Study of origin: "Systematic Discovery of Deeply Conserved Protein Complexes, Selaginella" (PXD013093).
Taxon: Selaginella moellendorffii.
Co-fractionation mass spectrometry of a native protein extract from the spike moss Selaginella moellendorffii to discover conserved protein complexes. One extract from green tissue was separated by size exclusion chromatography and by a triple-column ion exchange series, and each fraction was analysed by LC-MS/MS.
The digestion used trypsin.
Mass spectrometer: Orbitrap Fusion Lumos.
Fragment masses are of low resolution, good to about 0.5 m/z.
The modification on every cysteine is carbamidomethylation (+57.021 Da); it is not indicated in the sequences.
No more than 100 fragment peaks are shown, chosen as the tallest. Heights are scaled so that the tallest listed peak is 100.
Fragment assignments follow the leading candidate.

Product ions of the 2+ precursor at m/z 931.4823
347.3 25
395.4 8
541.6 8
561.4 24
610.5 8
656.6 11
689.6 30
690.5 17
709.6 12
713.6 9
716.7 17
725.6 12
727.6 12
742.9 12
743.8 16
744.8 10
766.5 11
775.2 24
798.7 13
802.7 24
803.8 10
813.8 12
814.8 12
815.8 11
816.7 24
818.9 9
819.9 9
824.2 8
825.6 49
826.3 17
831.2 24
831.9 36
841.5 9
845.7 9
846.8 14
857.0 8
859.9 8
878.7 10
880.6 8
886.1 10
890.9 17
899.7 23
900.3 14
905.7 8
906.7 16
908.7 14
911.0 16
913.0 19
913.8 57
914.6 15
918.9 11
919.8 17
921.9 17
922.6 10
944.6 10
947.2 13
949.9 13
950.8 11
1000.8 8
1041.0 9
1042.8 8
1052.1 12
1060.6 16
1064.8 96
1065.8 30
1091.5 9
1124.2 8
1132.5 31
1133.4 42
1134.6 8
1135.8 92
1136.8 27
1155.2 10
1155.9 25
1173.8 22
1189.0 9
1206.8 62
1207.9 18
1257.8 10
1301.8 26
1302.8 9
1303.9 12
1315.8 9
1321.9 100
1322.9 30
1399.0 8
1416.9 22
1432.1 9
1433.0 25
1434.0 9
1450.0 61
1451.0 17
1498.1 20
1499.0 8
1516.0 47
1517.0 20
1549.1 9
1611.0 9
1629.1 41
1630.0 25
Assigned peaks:
  347.3 y3
  541.6 b5
  561.4 y5
  656.6 b6
  689.6 y6
  690.5 y6 isotope
  709.6 b7-H2O
  725.6 y13++
  727.6 b7
  775.2 y14++
  798.7 b8
  802.7 y7
  803.8 y7 isotope
  825.6 y15++
  913.8 b9
  914.6 b9 isotope
  922.6 p-H2O++
  949.9 y8
  1042.8 b10-H2O
  1060.6 b10
  1064.8 y9
  1065.8 y9 isotope
  1135.8 y10
  1136.8 y10 isotope
  1155.9 b11-H2O
  1173.8 b11
  1206.8 y11
  1207.9 y11 isotope
  1301.8 b12
  1302.8 b12 isotope
  1321.9 y12
  1322.9 y12 isotope
  1416.9 b13
  1450.0 y13
  1451.0 y13 isotope
  1516.0 b14
  1517.0 b14 isotope
  1549.1 y14
  1611.0 b15-H2O
  1629.1 b15
  1630.0 b15 isotope
Peptide candidates:
1. IVTVQDAADM(ox)IQDVISK: 99%
Chemical formula: C79H136N20O29S | Monoisotopic mass: 1860.9503 Da | Intensity explained: 60% | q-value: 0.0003 | Neutral mass: 1860.950 Da | Residues whose order the peaks leave open: I1-V2, S16-K17